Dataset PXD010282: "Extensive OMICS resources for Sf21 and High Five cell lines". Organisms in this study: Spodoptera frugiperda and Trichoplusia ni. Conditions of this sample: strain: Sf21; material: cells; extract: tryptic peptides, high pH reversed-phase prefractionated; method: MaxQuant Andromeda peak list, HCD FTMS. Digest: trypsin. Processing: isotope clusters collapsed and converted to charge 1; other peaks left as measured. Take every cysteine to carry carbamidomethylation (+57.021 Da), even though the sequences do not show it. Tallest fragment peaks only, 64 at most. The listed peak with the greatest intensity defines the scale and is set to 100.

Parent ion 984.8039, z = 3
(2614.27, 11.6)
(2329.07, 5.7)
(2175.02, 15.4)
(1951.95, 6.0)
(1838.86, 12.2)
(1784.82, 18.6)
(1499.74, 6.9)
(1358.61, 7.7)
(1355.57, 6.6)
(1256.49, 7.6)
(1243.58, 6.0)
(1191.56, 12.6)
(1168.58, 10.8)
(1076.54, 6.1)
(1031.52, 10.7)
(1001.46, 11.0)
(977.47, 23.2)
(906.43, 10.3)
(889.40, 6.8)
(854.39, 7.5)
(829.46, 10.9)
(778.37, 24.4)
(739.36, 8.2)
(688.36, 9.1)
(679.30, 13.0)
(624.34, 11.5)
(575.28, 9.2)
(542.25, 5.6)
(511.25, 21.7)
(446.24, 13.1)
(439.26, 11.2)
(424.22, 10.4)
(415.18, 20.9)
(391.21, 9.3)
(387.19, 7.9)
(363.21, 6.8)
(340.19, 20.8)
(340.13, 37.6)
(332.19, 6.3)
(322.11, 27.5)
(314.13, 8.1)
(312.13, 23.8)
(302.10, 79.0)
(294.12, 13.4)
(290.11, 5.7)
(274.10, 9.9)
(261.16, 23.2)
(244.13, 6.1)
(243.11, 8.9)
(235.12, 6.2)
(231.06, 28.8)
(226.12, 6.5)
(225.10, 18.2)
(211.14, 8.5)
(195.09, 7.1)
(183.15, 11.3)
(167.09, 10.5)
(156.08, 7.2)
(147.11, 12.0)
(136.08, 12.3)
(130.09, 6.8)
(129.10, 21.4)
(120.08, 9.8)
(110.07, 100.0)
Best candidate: N[Deamidated]SHPIEVPVGHPSEIDEIFDDISYNK
Match probability: 95%
Theoretical neutral mass: 2951.3825 Da | Precursor error: +2.5 ppm | Explained intensity: 67% | Backbone bonds with an ion: 16 of 25 | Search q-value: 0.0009
Peak assignments:
H immonium: 110.07
b3+: 340.13
int. DD: 231.06
b3-H2O+: 322.11
b7+: 778.37
a3+: 312.13
y2+: 261.16
y4+: 511.25
y1-H2O+: 129.10
int. PIE: 340.19
y15+: 1784.82
int. SH: 225.10
y19+: 2175.02
b6+: 679.30
Y immonium: 136.08
b17+: 1838.86
y1+: 147.11
y5+: 624.34
int. PI-CO: 183.15
int. PIEV: 439.26
y8+: 1001.46
b11+: 1168.58
b10+: 1031.52
int. GH-CO: 167.09
y3+: 424.22
F immonium: 120.08
int. PVGH: 391.21
int. PI: 211.14
y6+: 739.36
int. PSE: 314.13
y11+: 1358.61
y7+: 854.39
int. GH: 195.09
y1-NH3+: 130.09
int. HP: 235.12
y2-NH3+: 244.13
y10+: 1243.58
b18+: 1951.95
b21+: 2329.07
int. PSEID: 542.25